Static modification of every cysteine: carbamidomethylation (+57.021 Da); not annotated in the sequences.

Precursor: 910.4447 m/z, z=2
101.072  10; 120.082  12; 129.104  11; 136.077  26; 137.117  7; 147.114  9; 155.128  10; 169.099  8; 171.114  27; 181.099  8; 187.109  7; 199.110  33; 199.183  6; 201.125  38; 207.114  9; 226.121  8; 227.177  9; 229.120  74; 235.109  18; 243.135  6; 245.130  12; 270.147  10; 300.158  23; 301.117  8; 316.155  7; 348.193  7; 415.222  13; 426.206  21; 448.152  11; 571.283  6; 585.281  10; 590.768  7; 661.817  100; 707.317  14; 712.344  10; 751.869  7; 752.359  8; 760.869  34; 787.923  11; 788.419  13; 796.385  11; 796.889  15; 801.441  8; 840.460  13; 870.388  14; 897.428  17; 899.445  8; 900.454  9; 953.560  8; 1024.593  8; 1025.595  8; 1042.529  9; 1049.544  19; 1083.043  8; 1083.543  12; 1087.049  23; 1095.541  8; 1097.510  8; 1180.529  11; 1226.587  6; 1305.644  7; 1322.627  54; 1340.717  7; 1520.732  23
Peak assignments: 426.206 [y3 +PFY]; 707.317 [y6 +GSH]; 870.388 [y7 +Y]; 1097.510 [y9 +NL]; 1322.627 [y12 +PGA]; 661.817 [y12++]; 712.344 [y13++ +T]; 1520.732 [y14 +P]; 760.869 [y14++]; 796.385 [y15++ +A]; 229.120 [b2 +DL]; 300.158 [b3 +A]; 751.869 [y14-H2O++]; 752.359 [y14-NH3++]; 201.125 [a2]; 169.099 [internal-AP]; 171.114 [internal-PT-CO]; 181.099 [internal-PT-H2O]; 199.110 [internal-PT]; 226.121 [internal-PGA]; 245.130 [internal-PF]; 270.147 [internal-APT]; 120.082 [imm. F]; 136.077 [imm. Y]; 796.889 [y15++ 13C]
Suggested sequence: DLAPTPGANLYGSHPFY, 99%
Mods: none
Molecular formula: C85H118N20O25
Precursor mass error: +9.4 ppm
Bonds covered: 8 of 16
Protein match: Lysosomal alpha-glucosidase (GAA, P10253)
Species: Homo sapiens
Order not shown by the fragments: D1-L2, P6-A8, N9-L10, G12-H14, P15-Y17

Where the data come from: The analysed material came from Homo sapiens. Sample conditions: material: prostate tissue (FFPE radical prostatectomy); extract: whole cell protein extract, SAX fractionated; method: Super-SILAC spike-in reference, Q Exactive. Fragmentation was carried out by HCD.